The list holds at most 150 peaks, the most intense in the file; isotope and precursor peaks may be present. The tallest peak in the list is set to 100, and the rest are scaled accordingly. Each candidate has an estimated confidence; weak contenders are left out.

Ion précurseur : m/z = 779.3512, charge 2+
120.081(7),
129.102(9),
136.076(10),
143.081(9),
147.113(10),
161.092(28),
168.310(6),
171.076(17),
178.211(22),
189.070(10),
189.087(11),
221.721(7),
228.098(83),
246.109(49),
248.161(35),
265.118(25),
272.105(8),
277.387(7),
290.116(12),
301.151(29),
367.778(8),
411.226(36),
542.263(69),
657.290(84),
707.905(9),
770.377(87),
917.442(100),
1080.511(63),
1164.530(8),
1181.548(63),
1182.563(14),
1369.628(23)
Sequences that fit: {"STGMTYFLN(deam)MYTK": "99%"}
Mods: deamidation on N9
Formula: C70H104N14O22S2
Theoretical neutral mass: 1556.6891 Da
Precursor error: -0.8 ppm
Explained intensity: 88%
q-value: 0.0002
Precursor neutral mass: 1556.688 Da
Residues whose order the peaks leave open: S1-T2
Peaks accounted for:
- 120.081: immonium F
- 129.102: y1-H2O
- 136.076: immonium Y
- 147.113: y1
- 161.092: a2
- 171.076: b2-H2O
- 189.070: int(GM)
- 189.087: b2
- 228.098: b3-H2O
- 246.109: b3
- 248.161: y2
- 265.118: int(TY)
- 272.105: int(TGM-H2O)
- 290.116: int(TGM)
- 411.226: y3
- 542.263: y4
- 657.290: y5
- 770.377: y6
- 917.442: y7
- 1080.511: y8
- 1164.530: y9-NH3
- 1181.548: y9
- 1369.628: y11

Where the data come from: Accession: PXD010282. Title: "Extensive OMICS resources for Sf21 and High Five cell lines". The study covers Spodoptera frugiperda and Trichoplusia ni. Sample conditions: strain: High Five; material: cells; extract: tryptic peptides, high pH reversed-phase prefractionated; method: MaxQuant Andromeda peak list, HCD FTMS. The protein sample was treated with trypsin for digestion. Multiply charged fragments may be listed at their singly charged m/z, since the data were charge-deconvoluted.